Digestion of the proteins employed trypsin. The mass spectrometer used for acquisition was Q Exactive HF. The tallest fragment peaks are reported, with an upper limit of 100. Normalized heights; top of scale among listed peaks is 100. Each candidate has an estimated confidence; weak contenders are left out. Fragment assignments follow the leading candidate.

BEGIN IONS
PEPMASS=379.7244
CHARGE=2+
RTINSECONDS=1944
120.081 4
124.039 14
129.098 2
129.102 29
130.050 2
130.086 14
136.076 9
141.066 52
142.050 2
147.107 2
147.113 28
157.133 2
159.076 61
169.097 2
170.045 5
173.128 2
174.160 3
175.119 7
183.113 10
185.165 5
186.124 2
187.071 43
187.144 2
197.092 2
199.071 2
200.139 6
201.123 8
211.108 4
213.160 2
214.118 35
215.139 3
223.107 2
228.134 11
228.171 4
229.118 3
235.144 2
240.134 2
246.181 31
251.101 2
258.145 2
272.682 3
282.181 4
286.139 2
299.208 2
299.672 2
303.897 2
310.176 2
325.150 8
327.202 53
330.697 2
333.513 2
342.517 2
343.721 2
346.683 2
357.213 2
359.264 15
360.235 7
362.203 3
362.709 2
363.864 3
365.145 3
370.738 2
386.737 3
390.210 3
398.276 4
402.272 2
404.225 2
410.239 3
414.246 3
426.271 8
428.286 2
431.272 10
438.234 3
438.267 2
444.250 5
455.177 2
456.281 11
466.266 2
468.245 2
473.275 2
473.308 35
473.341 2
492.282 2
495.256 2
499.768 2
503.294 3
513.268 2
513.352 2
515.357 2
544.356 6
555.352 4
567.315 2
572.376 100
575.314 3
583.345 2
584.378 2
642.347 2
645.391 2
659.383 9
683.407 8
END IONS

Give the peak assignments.
  147.113 y1
  246.181 y2
  359.264 y3
  473.308 y4
  572.376 y5
  187.071 b2
  286.139 b3
  513.268 b5
  129.102 y1-H2O
  130.086 y1-NH3
  228.171 y2-H2O
  456.281 y4-NH3
  555.352 y5-NH3
  683.407 y6-H2O
  495.256 b5-H2O
  159.076 a2
  258.145 a3
  185.165 internal-LV-CO
  186.124 internal-VN-CO
  200.139 internal-NL-CO
  201.123 internal-EV-CO
  211.108 internal-EV-H2O
  213.160 internal-LV
  214.118 internal-VN
  228.134 internal-NL
  229.118 internal-EV
  327.202 internal-VNL
  426.271 internal-VNLV

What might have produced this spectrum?
GEVNLVK
Confidence in the match: 95%